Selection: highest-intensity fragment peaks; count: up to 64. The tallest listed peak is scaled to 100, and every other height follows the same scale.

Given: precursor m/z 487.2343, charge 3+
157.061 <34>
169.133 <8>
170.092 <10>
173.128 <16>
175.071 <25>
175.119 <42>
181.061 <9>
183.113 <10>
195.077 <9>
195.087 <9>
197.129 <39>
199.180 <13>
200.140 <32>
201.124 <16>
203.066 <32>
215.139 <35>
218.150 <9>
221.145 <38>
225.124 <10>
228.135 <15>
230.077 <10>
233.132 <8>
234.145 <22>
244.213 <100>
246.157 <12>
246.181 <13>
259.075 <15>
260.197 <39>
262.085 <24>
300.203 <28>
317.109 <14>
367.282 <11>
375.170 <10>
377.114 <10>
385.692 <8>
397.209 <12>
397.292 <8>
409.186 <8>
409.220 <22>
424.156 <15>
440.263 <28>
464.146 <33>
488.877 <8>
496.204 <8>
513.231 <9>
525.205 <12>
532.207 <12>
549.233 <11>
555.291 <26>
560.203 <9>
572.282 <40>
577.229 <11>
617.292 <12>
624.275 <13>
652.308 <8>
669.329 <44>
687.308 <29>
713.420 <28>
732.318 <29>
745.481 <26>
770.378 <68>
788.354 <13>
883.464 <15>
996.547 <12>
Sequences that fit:
- SDNM[+15.9949]LLTNDGHVK: high, 99%
Modified residues: oxidation on M4 | Formula: C59H98N18O23S | Share of listed intensity explained: 31% | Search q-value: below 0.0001 | Source protein: p21-activated kinase (EHI_148280, A0A8U0WPI5) | Species: Entamoeba histolytica | Observed mass: 1458.681 Da | Stretches of unproven order: S1-D2, G10-H11, V12-K13
Ions assigned:
157.061 <34> none
169.133 <8> none
170.092 <10> none
173.128 <16> none
175.071 <25> a2
175.119 <42> none
181.061 <9> none
183.113 <10> none
195.077 <9> none
195.087 <9> none
197.129 <39> none
199.180 <13> none
200.140 <32> none
201.124 <16> none
203.066 <32> b2
215.139 <35> none
218.150 <9> none
221.145 <38> none
225.124 <10> none
228.135 <15> none
230.077 <10> none
233.132 <8> none
234.145 <22> none
244.213 <100> none
246.157 <12> none
246.181 <13> y2
259.075 <15> none
260.197 <39> none
262.085 <24> none
300.203 <28> none
317.109 <14> b3
367.282 <11> none
375.170 <10> int(NM[+15.9949]L)
377.114 <10> int(DNM[+15.9949])
385.692 <8> y7++
397.209 <12> none
397.292 <8> none
409.186 <8> int(DGHV)
409.220 <22> none
424.156 <15> int(NDGH)
440.263 <28> y4
464.146 <33> b4
488.877 <8> none
496.204 <8> none
513.231 <9> b5-CH4SO
525.205 <12> none
532.207 <12> none
549.233 <11> a5
555.291 <26> y5
560.203 <9> b5-NH3
572.282 <40> none
577.229 <11> b5
617.292 <12> none
624.275 <13> none
652.308 <8> y6-NH3
669.329 <44> y6
687.308 <29> none
713.420 <28> none
732.318 <29> none
745.481 <26> none
770.378 <68> y7
788.354 <13> none
883.464 <15> y8
996.547 <12> y9

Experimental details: Sample: Entamoeba histolytica HM-1:IMSS. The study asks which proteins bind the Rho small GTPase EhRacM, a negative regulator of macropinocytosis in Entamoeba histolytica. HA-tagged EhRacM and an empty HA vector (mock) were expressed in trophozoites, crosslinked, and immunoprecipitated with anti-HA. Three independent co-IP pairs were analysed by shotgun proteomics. Sample details: strain: HM-1:IMSS; material: trophozoites; genotype: HA-EhRacM overexpression; treatment: DSP crosslinking; medium: BIS medium; extract: anti-HA co-immunoprecipitation eluate. Enzyme: trypsin. The instrument was Orbitrap Fusion Lumos.